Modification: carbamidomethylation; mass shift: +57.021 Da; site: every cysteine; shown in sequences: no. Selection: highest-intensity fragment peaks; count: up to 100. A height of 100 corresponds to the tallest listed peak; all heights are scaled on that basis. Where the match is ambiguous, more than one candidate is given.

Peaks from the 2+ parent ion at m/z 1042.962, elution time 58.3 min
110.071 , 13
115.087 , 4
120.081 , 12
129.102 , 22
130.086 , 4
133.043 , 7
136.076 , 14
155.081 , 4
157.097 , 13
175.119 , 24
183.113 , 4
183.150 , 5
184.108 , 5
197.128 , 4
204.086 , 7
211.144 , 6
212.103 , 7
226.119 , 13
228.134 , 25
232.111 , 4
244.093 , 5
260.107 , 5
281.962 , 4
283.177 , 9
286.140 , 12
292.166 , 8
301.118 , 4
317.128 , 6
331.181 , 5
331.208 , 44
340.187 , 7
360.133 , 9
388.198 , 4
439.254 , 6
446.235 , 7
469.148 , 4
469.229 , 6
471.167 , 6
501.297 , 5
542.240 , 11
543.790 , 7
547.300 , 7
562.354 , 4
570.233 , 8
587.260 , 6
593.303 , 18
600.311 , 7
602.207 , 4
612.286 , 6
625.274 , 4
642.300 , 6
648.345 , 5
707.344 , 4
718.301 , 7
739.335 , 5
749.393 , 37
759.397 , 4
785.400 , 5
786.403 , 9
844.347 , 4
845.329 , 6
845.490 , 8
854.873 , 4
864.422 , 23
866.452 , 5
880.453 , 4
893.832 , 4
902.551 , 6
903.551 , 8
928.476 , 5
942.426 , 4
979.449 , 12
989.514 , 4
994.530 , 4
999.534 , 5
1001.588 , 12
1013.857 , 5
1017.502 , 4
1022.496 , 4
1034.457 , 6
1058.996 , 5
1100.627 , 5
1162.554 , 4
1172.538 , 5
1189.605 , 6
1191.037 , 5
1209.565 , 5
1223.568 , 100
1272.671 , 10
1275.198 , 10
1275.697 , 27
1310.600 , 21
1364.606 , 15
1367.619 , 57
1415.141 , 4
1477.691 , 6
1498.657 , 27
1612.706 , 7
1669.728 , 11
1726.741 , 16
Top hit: VGAMGGNMGSPFDDGVFDGVR
Estimated confidence: 99%
Modified residues: none
Formula: C88H133N25O30S2
Explained intensity: 54%
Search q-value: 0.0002
Measured neutral mass: 2083.909 Da
Order not shown by the fragments: V1-G2, P11-F12, G15-V16, G19-V20
Annotation: imm(F) = 120.081; a(2) = 129.102; b(2) = 157.097; y(1) = 175.119; b(3) = 228.134; internal-GAM = 260.107; internal-GAMG = 317.128; y(3) = 331.208; internal-MGGN = 360.133; y(4) = 446.235; b(7)-NH3 = 570.233; b(7) = 587.260; y(5) = 593.303; y(11)^2+ = 612.286; b(8) = 718.301; y(7) = 749.393; b(10)-H2O = 844.347; b(10)-NH3 = 845.329; y(17)-H2O^2+ = 854.873; y(8) = 864.422; y(9) = 979.449; y(11) = 1223.568; y(12) = 1310.600; y(13) = 1367.619; y(14) = 1498.657; y(15) = 1612.706; y(16) = 1669.728; y(17) = 1726.741

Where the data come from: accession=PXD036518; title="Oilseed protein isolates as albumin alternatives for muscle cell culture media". The sample: organism: Brassica napus; material: rapeseed protein isolate; extract: alkaline extraction, acid precipitation, soluble at pH 7.2, ultrafiltration 3 kDa. The protease used was trypsin. Fragmentation: HCD; instrument: Orbitrap Exploris 480.